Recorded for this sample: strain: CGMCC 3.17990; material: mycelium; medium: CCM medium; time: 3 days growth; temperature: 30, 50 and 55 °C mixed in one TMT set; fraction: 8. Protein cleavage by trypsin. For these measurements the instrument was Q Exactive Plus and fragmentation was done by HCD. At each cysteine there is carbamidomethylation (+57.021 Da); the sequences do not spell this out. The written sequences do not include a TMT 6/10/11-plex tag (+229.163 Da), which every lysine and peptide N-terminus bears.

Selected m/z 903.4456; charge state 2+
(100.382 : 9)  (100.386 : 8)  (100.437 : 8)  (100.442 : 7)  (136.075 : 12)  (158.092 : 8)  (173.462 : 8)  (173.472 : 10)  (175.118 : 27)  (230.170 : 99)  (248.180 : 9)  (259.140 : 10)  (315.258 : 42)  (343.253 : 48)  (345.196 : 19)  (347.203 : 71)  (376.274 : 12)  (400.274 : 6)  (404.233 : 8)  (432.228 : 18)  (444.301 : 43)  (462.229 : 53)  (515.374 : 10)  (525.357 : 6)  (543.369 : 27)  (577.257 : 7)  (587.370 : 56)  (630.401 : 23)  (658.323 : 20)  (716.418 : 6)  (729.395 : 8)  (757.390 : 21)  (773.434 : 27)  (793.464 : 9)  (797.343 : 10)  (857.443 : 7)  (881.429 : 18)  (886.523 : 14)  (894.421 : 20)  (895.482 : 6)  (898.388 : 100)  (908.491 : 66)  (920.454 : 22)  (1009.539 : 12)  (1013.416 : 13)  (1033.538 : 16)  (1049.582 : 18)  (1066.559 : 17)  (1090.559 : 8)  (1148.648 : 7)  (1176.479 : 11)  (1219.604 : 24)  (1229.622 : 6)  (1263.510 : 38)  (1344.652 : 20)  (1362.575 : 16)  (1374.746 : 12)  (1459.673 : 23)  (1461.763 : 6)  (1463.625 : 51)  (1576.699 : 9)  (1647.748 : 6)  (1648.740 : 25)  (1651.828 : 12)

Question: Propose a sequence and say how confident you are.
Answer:
- ITVSYDTGYDDATR (90%)

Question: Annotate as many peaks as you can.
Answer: imm(Y) = 136.075; y1-17 = 158.092; y1 = 175.118; intact tag = 230.170; y2-17 = 259.140; a1 = 315.258; b1 = 343.253; y3 = 347.203; b2 = 444.301; y4 = 462.229; a3 = 515.374; b3-18 = 525.357; b3 = 543.369; y5 = 577.257; b4 = 630.401; b5 = 793.464; y7 = 797.343; y8 = 898.388; b6 = 908.491; b7 = 1009.539; y9 = 1013.416; b8 = 1066.559; y10 = 1176.479; b9 = 1229.622; y11 = 1263.510; b10 = 1344.652; y12 = 1362.575; b11 = 1459.673; y13 = 1463.625

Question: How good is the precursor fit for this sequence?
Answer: theoretical_mz=903.4414; error=+4.7 ppm.

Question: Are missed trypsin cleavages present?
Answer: The peptide contains none.

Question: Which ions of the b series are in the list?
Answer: b1, b2, b3, b4, b5, b6, b7, b8, b9, b10 and b11.